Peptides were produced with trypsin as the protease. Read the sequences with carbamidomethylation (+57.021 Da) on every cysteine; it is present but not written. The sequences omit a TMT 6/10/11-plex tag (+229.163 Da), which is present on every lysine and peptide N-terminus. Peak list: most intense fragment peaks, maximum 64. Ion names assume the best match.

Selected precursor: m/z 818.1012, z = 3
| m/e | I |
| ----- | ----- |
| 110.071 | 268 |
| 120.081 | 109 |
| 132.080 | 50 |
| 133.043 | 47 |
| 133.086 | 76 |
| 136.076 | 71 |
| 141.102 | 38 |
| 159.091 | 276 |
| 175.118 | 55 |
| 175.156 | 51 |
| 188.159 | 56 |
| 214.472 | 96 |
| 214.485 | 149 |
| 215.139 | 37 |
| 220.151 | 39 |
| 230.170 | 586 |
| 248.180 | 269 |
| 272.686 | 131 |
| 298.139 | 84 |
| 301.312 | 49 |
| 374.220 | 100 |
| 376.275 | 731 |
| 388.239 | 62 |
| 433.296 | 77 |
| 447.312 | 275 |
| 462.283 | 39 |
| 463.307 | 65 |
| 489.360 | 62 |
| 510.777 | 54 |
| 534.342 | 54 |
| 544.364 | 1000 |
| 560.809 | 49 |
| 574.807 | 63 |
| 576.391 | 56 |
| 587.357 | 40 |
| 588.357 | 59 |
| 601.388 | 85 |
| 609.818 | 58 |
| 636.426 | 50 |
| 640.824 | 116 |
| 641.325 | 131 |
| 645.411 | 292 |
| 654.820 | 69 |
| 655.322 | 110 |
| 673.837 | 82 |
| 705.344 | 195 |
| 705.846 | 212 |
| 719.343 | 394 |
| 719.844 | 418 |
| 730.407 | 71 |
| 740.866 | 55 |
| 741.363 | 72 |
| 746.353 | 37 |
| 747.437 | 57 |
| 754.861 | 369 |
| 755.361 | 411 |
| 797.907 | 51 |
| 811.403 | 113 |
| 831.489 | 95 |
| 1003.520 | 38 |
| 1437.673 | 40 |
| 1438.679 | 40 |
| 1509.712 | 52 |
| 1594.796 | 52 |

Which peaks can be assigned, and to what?
120.081: imm(F)
133.043: imm(C(cam))
159.091: imm(W)
230.170: whole tag
272.686: y3^2+
374.220: b4^2+
376.275: y1
447.312: y2
510.777: b6^2+
544.364: y3
574.807: b7^2+
645.411: y4
654.820: b8^2+
655.322: b8^2+ 13C
719.343: b9^2+
719.844: b9^2+ 13C
730.407: b4-17
746.353: b10-17^2+
747.437: b4
754.861: b10^2+
755.361: b10^2+ 13C
811.403: b11^2+
831.489: y5
1003.520: b6-17
1437.673: b9
1438.679: b9 13C

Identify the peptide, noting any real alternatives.
FVRDICQCEALWTPAK
ID confidence: very high

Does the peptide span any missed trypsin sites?
The chain stayed uncut after R3, which makes 1.

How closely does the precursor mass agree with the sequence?
Theoretical m/z 818.1009; mass error +0.4 ppm.

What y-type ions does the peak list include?
y1, y2, y3, y4 and y5.

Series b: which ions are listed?
b4, b6, b7, b8, b9, b10 and b11.